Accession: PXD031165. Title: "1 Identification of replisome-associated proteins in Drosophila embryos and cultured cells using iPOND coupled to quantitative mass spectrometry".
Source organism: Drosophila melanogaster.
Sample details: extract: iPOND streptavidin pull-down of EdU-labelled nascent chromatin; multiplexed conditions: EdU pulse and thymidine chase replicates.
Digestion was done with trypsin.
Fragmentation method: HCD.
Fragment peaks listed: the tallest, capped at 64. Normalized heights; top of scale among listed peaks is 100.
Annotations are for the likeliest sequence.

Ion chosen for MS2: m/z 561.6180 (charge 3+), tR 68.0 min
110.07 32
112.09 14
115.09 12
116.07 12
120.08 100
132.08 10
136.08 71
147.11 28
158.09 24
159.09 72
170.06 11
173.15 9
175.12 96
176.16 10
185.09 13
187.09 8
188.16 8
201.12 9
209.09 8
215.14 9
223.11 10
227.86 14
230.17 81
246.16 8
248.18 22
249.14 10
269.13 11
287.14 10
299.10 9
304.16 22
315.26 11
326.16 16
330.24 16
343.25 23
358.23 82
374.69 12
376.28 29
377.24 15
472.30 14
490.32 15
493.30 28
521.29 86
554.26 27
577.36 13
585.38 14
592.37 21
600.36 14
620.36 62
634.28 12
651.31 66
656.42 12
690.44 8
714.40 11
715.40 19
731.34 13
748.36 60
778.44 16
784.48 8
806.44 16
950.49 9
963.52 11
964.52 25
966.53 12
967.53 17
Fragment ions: y1 (175.12), y2 (304.16), y4 (554.26), y5 (651.31), y5++ (326.16), y6 (748.36), y6++ (374.69), b1 (358.23), b2 (521.29), b3 (620.36), b4 (806.44), y1-NH3 (158.09), y2-NH3 (287.14), y5-NH3 (634.28), y6-NH3 (731.34), a1 (330.24), a2 (493.30), a3 (592.37), a4 (778.44), internal PS (185.09), imm(R-NH3) (112.09), imm(Y) (136.08), imm(W) (159.09), tag ion (230.17)
First choice: [TMT6plex]-QYVWEPPSYER
Assignment confidence: 99%
Modifications: a TMT 6/10/11-plex tag on the N-terminus
Elemental formula: C76[13C]4H112N17[15N]O22
Bond coverage: 9 of 10
Order not shown by the fragments: S8-Y9